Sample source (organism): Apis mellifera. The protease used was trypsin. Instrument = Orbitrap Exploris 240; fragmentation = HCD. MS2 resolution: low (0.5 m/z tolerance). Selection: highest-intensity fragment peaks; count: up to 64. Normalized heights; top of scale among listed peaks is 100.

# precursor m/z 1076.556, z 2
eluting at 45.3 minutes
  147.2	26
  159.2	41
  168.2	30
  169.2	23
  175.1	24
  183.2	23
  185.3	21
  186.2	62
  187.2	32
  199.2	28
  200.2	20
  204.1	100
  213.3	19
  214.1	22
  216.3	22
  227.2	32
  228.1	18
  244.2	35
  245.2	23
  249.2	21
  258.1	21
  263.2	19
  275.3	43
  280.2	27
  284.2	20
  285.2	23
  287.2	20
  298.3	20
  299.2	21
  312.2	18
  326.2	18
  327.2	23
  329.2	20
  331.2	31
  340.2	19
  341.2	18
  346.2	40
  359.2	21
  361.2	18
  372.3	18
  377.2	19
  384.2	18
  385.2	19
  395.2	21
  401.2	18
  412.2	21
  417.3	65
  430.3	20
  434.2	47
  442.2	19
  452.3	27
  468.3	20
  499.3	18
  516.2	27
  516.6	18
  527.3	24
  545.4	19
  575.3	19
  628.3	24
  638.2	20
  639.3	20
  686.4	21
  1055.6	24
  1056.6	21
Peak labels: 147.2 y1 +K, 204.1 y2 +G, 275.3 y3 +A, 346.2 y4 +A, 417.3 y5 +A, 516.2 y6 +V, 686.4 y8 +GI, 1055.6 y12, 227.2 b2 +EP, 326.2 b3 +V, 186.2 y2-H2O, 258.1 y3-NH3, 329.2 y4-NH3, 395.2 b4-H2O, 452.3 b5-H2O, 199.2 a2, 298.3 a3, 385.2 a4, 442.2 a5, 628.3 a6, 159.2 Imm-W
Candidate: EPVSGWVDNLNGPTGIVAAAGK
Confidence in the match: 0.90
Other candidates: n/a
Mods: none; Chemical formula: C95H150N26O31; Calculated mass: 2151.0960 Da; Bonds covered: 10 of 21; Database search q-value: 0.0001; Protein match: Fatty acyl-CoA reductase (FAR1, D9MWM7); Protein's organism: Apis mellifera